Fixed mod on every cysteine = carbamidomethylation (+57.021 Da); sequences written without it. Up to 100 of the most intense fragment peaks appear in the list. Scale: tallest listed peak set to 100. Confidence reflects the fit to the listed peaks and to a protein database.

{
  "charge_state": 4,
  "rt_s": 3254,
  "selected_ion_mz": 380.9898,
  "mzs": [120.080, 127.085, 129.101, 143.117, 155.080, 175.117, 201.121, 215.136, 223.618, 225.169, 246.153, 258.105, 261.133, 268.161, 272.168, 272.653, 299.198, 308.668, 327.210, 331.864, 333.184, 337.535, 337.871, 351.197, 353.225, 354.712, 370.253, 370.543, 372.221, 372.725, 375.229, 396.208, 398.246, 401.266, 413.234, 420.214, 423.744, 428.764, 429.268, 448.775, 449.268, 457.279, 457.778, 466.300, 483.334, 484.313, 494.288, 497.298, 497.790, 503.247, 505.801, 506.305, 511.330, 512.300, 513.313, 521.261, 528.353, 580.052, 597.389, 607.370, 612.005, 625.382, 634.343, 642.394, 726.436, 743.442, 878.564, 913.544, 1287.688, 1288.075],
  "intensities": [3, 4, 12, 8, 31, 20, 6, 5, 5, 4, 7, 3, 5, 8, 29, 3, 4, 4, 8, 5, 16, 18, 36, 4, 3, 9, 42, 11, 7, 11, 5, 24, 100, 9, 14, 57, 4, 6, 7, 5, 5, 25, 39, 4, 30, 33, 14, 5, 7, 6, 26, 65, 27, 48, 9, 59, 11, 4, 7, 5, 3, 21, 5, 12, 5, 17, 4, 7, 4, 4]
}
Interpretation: RLGALPGLTNKKPR (very strong, 99%)
Modifications: none
Formula: C67H121N23O17
Calculated monoisotopic mass: 1519.9311 Da
Precursor mass error: -0.6 ppm
Intensity explained: 39%
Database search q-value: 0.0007
Precursor neutral mass: 1519.930 Da
Residues the ladder does not order: R1-G3
Identified fragments:
- 127.085: b2-NH3++
- 175.117: y1
- 268.161: LPG internal
- 272.168: y2
- 327.210: b3
- 337.535: y9+++
- 370.253: a4
- 372.221: y6++
- 375.229: y10+++
- 398.246: b4
- 428.764: y7++
- 457.279: y8++
- 483.334: a5
- 505.801: y9++
- 511.330: b5
- 528.353: y4
- 625.382: b12++
- 642.394: y5
- 743.442: y6
- 913.544: y8

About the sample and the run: Sample conditions: organism: Nicotiana benthamiana. The proteins underwent trypsin digestion. These are HCD spectra acquired on Orbitrap Exploris 480.